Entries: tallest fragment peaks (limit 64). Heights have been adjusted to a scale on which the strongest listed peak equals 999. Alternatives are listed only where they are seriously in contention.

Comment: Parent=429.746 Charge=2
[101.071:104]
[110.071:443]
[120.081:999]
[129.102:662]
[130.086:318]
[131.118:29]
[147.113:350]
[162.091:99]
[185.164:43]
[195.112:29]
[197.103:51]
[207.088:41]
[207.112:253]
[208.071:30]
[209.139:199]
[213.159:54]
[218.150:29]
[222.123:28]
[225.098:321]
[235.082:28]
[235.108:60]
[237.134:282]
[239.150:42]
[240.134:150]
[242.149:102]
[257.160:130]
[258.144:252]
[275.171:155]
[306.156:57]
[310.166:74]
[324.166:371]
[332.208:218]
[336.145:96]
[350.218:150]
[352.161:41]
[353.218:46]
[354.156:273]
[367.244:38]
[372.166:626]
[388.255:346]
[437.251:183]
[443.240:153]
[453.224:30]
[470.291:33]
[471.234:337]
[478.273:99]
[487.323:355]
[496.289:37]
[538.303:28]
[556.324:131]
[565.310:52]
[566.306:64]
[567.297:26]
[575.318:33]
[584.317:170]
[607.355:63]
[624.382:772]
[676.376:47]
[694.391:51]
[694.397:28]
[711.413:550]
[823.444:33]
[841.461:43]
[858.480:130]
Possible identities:
1) FSHVLQK	strong, 90%
2) FSHVIQK	very weak, 10%
PTMs: none; Intensity explained: 88%; Cleavages seen: 6 of 6; Neutral mass: 857.477 Da
Peaks accounted for under the best match: 101.071 is imm(Q), 110.071 is imm(H), 120.081 is imm(F), 129.102 is y1-H2O, 130.086 is y1-NH3, 147.113 is y1, 185.164 is int(VL-CO), 197.103 is int(SH-CO), 207.088 is int(SH-H2O), 207.112 is a2, 209.139 is int(HV-CO), 213.159 is int(VL), 225.098 is int(SH), 235.108 is b2, 237.134 is int(HV), 242.149 is int(LQ), 257.160 is y2-H2O, 258.144 is y2-NH3, 275.171 is y2, 306.156 is int(SHV-H2O), 324.166 is int(SHV), 350.218 is int(HVL), 354.156 is b3-H2O, 372.166 is b3, 388.255 is y3, 437.251 is int(SHVL), 443.240 is a4, 453.224 is b4-H2O, 471.234 is b4, 478.273 is int(HVLQ), 487.323 is y4, 556.324 is a5, 566.306 is b5-H2O, 584.317 is b5, 607.355 is y5-NH3, 624.382 is y5, 694.391 is y6-NH3, 711.413 is y6, 858.480 is prec

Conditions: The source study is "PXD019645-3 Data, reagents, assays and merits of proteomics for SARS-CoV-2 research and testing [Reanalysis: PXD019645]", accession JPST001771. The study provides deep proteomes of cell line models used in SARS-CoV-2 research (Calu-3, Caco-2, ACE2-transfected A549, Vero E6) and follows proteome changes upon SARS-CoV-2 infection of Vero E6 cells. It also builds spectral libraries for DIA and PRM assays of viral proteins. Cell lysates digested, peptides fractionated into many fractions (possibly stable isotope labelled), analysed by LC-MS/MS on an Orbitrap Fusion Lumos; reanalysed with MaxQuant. Sample conditions: material: cells. Digestion: trypsin. Measurements were performed with Orbitrap Fusion Lumos as the instrument.